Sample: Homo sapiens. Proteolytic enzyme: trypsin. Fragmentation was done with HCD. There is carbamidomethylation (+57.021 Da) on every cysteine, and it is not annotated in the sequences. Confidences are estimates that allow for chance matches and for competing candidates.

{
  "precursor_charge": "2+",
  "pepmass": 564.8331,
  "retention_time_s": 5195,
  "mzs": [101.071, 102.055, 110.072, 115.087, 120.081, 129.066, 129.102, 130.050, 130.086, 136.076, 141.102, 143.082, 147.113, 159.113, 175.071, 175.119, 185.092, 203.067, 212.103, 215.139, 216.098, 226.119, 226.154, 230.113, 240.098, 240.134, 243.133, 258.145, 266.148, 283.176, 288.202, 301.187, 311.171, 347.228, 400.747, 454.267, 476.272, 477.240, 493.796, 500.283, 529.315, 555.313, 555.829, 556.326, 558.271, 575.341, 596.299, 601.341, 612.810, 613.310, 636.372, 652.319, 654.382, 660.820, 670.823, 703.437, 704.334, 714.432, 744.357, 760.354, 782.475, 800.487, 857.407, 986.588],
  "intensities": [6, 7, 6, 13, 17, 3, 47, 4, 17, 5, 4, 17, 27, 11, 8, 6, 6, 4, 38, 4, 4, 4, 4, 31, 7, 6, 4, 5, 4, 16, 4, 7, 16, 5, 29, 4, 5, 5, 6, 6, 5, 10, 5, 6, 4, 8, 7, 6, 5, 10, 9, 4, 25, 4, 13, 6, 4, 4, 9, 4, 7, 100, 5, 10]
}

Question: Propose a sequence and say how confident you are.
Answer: AASVPKVETVK
Reliability: confident, 99%

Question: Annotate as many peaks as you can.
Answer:
mz,ion
102.055,imm E
115.087,a2
129.102,y1-H2O
130.086,y1-NH3
143.082,b2
147.113,y1
212.103,b3-H2O
226.154,PK internal
230.113,b3
240.134,ASV-H2O internal
258.145,ASV internal
311.171,b4-H2O
347.228,y3
400.747,y7^2+
454.267,PKVE internal
476.272,y4
493.796,y9^2+
529.315,y10^2+
555.313,PKVET internal
555.829,precursor-H2O^2+
556.326,precursor-NH3^2+
575.341,y5
636.372,b7-NH3
654.382,PKVETV internal
703.437,y6
782.475,y7-H2O
800.487,y7
986.588,y9

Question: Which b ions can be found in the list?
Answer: b2 and b3.

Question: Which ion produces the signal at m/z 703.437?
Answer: Assignment for m/z 703.437: y6, i.e. the last 6 residues (KVETVK), charge 1+.

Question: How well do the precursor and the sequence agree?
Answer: Against the calculated m/z of 564.8348, the error is -3.0 ppm.

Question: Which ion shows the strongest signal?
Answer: Identity of m/z 800.487: y7 - the last 7 residues (PKVETVK), charge 1+.